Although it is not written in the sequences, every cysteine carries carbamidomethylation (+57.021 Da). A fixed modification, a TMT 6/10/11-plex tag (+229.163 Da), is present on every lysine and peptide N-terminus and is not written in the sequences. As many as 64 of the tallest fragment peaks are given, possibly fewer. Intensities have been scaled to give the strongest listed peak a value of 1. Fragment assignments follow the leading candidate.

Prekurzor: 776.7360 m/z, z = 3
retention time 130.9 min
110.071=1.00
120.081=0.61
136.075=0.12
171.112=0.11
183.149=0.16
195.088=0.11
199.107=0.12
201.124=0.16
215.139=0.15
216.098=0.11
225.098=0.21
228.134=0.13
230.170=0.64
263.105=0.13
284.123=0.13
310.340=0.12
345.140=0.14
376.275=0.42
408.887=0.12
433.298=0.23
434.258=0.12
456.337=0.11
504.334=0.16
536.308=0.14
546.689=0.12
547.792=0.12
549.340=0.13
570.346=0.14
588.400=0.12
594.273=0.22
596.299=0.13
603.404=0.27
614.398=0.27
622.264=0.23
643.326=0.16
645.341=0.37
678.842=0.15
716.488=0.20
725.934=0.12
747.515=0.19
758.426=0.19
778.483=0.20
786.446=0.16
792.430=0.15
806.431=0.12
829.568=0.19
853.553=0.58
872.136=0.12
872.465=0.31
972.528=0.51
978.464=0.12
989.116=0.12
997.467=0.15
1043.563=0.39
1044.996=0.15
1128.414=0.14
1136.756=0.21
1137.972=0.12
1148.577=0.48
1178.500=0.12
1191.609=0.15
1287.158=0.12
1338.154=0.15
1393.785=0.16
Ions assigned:
110.07,imm. H
120.08,imm. F
228.13,internal GVA
230.17,whole tag
614.40,y6
643.33,b10^2
645.34,b5
678.84,b11^2
758.43,b6
786.45,y8
872.47,b7
972.53,y9
1043.56,y10
1148.58,b9
Sequence: DGTAAINFEHAWGDGVAVLR - fairly high
Chemical formula: C101[13C]4H159N28[15N]O31; Organism: Felis catus

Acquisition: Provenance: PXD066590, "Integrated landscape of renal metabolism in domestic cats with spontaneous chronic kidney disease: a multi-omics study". Species of origin: Felis catus. Conditions of this sample: material: kidney medulla. The proteins had been digested by trypsin. The peptides were measured on Orbitrap Fusion Lumos.